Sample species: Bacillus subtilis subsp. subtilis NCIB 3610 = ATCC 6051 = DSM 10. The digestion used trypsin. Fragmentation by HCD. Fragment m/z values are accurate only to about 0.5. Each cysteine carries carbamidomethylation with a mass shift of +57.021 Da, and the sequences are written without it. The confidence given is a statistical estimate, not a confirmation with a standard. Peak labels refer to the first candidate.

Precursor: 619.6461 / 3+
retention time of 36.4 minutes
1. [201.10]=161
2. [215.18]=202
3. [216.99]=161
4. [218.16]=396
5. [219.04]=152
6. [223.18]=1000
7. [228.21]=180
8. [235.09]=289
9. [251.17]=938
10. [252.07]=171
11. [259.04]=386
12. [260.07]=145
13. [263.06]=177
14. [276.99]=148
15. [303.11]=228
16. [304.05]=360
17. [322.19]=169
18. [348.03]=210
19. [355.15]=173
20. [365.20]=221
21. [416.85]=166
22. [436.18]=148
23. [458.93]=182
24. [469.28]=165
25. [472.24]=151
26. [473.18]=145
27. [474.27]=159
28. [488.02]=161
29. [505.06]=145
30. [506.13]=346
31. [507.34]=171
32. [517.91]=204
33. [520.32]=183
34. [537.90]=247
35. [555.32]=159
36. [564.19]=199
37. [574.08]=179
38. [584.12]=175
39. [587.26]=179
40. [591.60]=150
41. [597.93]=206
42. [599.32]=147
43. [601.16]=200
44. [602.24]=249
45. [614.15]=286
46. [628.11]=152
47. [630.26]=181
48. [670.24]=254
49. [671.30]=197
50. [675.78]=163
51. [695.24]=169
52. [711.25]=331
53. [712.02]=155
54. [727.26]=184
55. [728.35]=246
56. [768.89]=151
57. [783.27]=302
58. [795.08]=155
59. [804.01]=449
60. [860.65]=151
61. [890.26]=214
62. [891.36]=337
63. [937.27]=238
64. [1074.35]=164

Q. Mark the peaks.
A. 218.16 y2 +AK; 365.20 y3 +F; 436.18 y4 +A; 564.19 y6 +GA; 937.27 y9 +NCV; 1074.35 y10 +H; 537.90 y10^2; 804.01 y16^2; 860.65 y17^2 +L; 251.17 b2 +HL; 322.19 b3 +A; 235.09 b4^2 +F; 670.24 b7 +GSG; 783.27 b8 +I; 517.91 b10^2 +HN; 597.93 b11^2 +C; 675.78 b13^2 +VG; 711.25 b14^2 +A; 201.10 y2-NH3; 304.05 b3-H2O; 223.18 a2; 469.28 b4 or y9^2

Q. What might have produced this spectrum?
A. HLAFGSGIHNCVGAAFAK
Posterior probability: 0.99
Other contenders: none close

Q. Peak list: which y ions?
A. y2, y3, y4, y6, y9, y10, y16 and y17.

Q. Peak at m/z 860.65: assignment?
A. Ion: y17^2. m/z: 860.65. Corresponds to the last 17 residues (LAFGSGIHNCVGAAFAK), charge 2+.

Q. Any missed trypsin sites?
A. There are none.